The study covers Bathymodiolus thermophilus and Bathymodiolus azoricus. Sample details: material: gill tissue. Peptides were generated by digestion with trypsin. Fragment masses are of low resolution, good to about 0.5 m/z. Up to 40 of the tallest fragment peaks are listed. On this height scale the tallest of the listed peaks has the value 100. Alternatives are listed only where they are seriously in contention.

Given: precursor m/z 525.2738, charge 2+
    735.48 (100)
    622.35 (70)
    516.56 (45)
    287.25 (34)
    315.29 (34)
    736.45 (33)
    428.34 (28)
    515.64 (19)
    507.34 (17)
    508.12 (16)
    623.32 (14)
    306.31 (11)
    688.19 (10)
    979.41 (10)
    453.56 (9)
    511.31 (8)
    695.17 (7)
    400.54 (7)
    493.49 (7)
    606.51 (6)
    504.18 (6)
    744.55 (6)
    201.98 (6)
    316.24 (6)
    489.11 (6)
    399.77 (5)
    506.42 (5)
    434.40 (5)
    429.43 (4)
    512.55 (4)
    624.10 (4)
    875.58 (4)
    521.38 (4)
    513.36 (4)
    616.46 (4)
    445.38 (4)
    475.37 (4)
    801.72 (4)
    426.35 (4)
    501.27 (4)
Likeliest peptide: SGGIITSQMR
Assignment confidence: firm, 99%
PTMs: none
Theoretical neutral mass: 1048.5335 Da
Precursor mass error: -0.5 ppm
Matched intensity: 71%
Cleavages seen: 7 of 9
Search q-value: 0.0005
Identified fragments:
    735.48 (100) "y6"
    622.35 (70) "y5"
    516.56 (45) "precursor-H2O 2+"
    287.25 (34) "a4"
    315.29 (34) "b4"
    736.45 (33) "y6 13C"
    428.34 (28) "b5"
    515.64 (19) "?"
    507.34 (17) "?"
    508.12 (16) "?"
    623.32 (14) "y5 13C"
    306.31 (11) "y2"
    688.19 (10) "?"
    979.41 (10) "?"
    453.56 (9) "y8 2+"
    511.31 (8) "b6-H2O"
    695.17 (7) "?"
    400.54 (7) "?"
    493.49 (7) "?"
    606.51 (6) "?"
    504.18 (6) "?"
    744.55 (6) "b8"
    201.98 (6) "?"
    316.24 (6) "?"
    489.11 (6) "?"
    399.77 (5) "?"
    506.42 (5) "?"
    434.40 (5) "y3"
    429.43 (4) "b5 13C"
    512.55 (4) "?"
    624.10 (4) "?"
    875.58 (4) "b9"
    521.38 (4) "y4"
    513.36 (4) "?"
    616.46 (4) "b7"
    445.38 (4) "?"
    475.37 (4) "?"
    801.72 (4) "?"
    426.35 (4) "?"
    501.27 (4) "?"